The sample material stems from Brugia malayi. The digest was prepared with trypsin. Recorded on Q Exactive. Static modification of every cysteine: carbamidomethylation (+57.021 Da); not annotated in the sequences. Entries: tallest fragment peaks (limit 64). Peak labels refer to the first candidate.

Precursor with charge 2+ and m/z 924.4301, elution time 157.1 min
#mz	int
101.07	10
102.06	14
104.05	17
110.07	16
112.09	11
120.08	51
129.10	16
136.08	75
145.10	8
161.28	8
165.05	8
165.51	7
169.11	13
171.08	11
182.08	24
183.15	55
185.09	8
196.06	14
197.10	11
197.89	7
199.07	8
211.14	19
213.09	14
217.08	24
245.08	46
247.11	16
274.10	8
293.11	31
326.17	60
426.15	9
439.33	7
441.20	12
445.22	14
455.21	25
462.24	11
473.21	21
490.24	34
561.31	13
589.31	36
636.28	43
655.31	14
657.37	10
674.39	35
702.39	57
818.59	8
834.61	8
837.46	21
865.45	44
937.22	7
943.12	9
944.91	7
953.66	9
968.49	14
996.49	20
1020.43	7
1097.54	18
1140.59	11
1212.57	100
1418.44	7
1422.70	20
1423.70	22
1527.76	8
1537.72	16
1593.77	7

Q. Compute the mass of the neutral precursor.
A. Multiplying (m/z − 1.00728) by 2 gives a neutral mass of 1846.846 Da.

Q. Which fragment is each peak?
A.
- y1, 182.08
- y3, 426.15
- y5, 636.28
- b4, 490.24
- b5, 589.31
- b6, 702.39
- b7, 865.45
- b8, 996.49
- b9, 1097.54
- b10, 1212.57
- b11²⁺, 655.31
- b12, 1422.70
- b13, 1537.72
- y2-H2O, 293.11
- b2-NH3, 197.10
- b4-NH3, 473.21
- a4, 462.24
- a5, 561.31
- a6, 674.39
- a7, 837.46
- a8, 968.49
- int(PI-CO), 183.15
- int(DP-CO), 185.09
- int(TD-H2O), 199.07
- int(PI), 211.14
- int(DP), 213.09
- int(TD), 217.08
- int(DE), 245.08
- int(DPI), 326.17
- int(DPID), 441.20
- int(PIDE), 455.21
- imm. E, 102.06
- imm. M, 104.05
- imm. R-NH3, 112.09
- imm. F, 120.08
- imm. Y, 136.08
- b12 M+1, 1423.70

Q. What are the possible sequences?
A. RGFEVIYMTDPIDEY
Posterior probability: 0.99

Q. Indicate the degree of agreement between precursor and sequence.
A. Error in ppm: +0.5 (calculated m/z 924.4297).